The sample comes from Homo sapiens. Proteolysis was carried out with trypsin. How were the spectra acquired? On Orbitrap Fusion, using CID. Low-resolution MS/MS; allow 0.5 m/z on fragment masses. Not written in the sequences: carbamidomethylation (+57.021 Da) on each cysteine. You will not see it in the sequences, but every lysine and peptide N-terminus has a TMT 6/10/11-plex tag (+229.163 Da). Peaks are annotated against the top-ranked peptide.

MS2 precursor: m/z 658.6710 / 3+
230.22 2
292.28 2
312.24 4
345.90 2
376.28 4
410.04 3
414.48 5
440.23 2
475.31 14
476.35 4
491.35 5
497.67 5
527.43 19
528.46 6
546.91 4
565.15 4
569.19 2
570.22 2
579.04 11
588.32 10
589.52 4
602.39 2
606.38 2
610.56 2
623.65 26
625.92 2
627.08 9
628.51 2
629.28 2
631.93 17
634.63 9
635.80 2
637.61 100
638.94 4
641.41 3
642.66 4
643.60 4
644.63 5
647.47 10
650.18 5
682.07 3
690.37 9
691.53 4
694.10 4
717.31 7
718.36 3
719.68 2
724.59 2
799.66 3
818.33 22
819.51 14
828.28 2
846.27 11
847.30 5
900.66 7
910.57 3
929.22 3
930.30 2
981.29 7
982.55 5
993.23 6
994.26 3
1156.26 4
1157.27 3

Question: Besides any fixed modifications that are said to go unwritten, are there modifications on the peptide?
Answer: Modified: yes (oxidation on M7).

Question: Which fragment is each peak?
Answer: b5+ (818.33), b3+ (527.43), y3+ (475.31), b5+ iso1 (819.51), y6+ (846.27), y8++ (579.04), y4+ (588.32), b4+ (690.37), y5+ (717.31), b3+ iso1 (528.46), b6++ (491.35), y6+ iso1 (847.30), b4+ iso1 (691.53), y9++ (642.66), y2+ (312.24), y3+ iso1 (476.35), y5+ iso1 (718.36), b8++ (629.28)

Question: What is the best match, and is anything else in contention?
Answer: AIIYQYM(ox)EEIYHR (99%)

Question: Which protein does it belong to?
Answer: Squalene synthase (FDFT1, P37268), residues 336 to 348.